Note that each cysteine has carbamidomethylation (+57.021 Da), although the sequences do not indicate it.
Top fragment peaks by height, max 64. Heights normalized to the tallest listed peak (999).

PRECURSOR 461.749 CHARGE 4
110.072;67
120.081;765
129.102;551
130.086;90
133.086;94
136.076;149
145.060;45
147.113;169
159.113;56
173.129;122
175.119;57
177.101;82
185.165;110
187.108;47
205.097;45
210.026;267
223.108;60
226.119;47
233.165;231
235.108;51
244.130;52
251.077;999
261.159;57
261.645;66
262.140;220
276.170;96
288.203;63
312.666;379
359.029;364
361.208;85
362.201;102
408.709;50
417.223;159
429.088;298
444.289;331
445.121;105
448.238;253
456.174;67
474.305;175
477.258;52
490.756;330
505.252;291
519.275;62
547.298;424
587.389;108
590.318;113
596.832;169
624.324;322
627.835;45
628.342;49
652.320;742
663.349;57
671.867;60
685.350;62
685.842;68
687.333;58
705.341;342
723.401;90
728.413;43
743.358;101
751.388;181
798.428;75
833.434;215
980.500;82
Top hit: SRGFGFVLFKDAASVDK [99%]
Modifications: none
Elemental formula: C85H130N22O24
Matched intensity: 56%
Cleavages seen: 11 of 16
Order taken from the database: S1-G5, A13-S14
Peak annotations: 120.08: immonium F; 129.10: y1-H2O; 130.09: y1-NH3; 147.11: y1; 159.11: int. SV-CO; 177.10: int. GF-CO; 187.11: int. SV; 205.10: int. GF; 233.17: int. LF-CO; 244.13: y2-H2O; 261.16: int. LF; 262.14: y2; 276.17: int. FK; 361.21: y3; 408.71: y8-NH3^2; 417.22: y8^2; 477.26: a5; 490.76: y9^2; 505.25: b5; 519.28: y5; 547.30: y10^2; 590.32: y6; 596.83: y11^2; 624.32: a6; 627.84: b11^2; 628.34: b11^2 iso1; 652.32: b6; 663.35: b12^2; 687.33: y7-H2O; 705.34: y7; 751.39: b7; 833.43: y8; 980.50: y9

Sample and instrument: Source species: Homo sapiens. Peptides were produced with trypsin as the protease. Fragmented using HCD.